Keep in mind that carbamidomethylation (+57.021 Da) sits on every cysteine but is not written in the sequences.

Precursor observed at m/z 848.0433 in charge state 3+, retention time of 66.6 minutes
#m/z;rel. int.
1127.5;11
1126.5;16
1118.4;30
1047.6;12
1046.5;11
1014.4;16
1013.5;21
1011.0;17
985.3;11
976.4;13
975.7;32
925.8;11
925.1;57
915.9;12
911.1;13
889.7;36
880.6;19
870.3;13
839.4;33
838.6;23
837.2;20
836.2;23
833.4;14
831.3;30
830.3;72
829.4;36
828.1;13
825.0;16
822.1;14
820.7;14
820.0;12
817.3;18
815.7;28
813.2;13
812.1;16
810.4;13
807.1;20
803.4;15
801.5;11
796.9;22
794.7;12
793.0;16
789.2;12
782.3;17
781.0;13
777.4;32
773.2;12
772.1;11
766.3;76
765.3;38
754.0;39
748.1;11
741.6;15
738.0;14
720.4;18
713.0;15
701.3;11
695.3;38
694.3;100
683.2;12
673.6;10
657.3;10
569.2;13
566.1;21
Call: VTFDEPNPFASENEEAAPVCYR (prob. 0.90)
Molecular formula: C111H160N28O39S; Intensity explained: 31%; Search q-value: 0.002; Stretches of unproven order: V1-E5, P6-N7, S11-E14, P18-R22
Marked peaks: 694.3 y5+; 925.1 b17++; 765.3 y6+; 695.3 y5+ isotope; 889.7 b16++; 975.7 y17++; 1118.4 b10+; 836.2 y7+; 713.0 y12++; 803.4 b7+; 822.1 y14++; 870.3 y15++; 1047.6 b9+; 789.2 b14++

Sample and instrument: Digestion protease: trypsin. Fragmentation | CID. Fragment masses are of low resolution, good to about 0.5 m/z.